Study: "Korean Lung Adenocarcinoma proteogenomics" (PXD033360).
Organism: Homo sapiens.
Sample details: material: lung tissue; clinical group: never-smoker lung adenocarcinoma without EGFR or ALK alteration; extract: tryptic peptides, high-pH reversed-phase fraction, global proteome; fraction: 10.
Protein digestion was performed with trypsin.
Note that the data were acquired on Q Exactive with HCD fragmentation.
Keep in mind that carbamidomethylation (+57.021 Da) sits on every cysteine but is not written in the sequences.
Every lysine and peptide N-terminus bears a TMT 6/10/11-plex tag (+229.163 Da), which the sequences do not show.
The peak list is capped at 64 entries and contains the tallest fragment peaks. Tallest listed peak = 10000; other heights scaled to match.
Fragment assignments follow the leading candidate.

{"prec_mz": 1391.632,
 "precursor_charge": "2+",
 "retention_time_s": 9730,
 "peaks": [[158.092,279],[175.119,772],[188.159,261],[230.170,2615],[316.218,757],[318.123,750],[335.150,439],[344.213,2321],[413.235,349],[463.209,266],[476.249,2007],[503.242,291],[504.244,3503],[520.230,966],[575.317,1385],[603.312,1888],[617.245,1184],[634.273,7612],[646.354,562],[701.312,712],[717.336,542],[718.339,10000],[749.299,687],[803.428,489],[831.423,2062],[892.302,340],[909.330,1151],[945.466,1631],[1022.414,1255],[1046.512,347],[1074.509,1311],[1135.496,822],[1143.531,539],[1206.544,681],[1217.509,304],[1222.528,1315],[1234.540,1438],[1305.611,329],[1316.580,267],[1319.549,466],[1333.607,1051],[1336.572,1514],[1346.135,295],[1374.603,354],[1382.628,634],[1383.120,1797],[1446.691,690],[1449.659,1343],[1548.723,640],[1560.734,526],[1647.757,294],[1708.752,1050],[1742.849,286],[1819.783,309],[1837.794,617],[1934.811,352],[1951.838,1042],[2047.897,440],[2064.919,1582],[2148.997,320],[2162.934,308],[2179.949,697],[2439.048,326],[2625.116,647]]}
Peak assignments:
- 175.119: y1
- 335.150: y2
- 463.209: y3
- 520.230: y4
- 634.273: y5
- 749.299: y6
- 909.330: y7
- 1022.414: y8
- 1135.496: y9
- 1222.528: y10
- 1336.572: y11
- 1449.659: y12
- 1548.723: y13
- 1708.752: y14
- 1837.794: y15
- 1951.838: y16
- 2064.919: y17
- 2179.949: y18
- 2439.048: y20
- 344.213: b1
- 504.244: b2
- 603.312: b3
- 718.339: b4
- 831.423: b5
- 945.466: b6
- 1074.509: b7
- 1234.540: b8
- 1333.607: b9
- 1446.691: b10
- 1560.734: b11
- 1647.757: b12
- 2148.997: b16
- 158.092: y1-NH3
- 318.123: y2-NH3
- 617.245: y5-NH3
- 892.302: y7-NH3
- 1319.549: y11-NH3
- 1819.783: y15-H2O
- 1934.811: y16-NH3
- 2047.897: y17-NH3
- 2162.934: y18-NH3
- 701.312: b4-NH3
- 1217.509: b8-NH3
- 1316.580: b9-NH3
- 1742.849: b13-H2O
- 316.218: a1
- 476.249: a2
- 575.317: a3
- 803.428: a5
- 1046.512: a7
- 1206.544: a8
- 1305.611: a9
- 1382.628: precursor-H2O++
- 1383.120: precursor-NH3++
- 230.170: whole tag
Hits:
1. NCVDINECVLNSLLCDNGQCR [99%]
Modified residues: only the fixed ones | Formula: C107[13C]4H185N34[15N]O40S4 | Calculated mass: 2781.2505 Da | Intensity explained: 95% | Bonds covered: 20 of 20 | Precursor neutral mass: 2781.249 Da | Residues the ladder does not order: none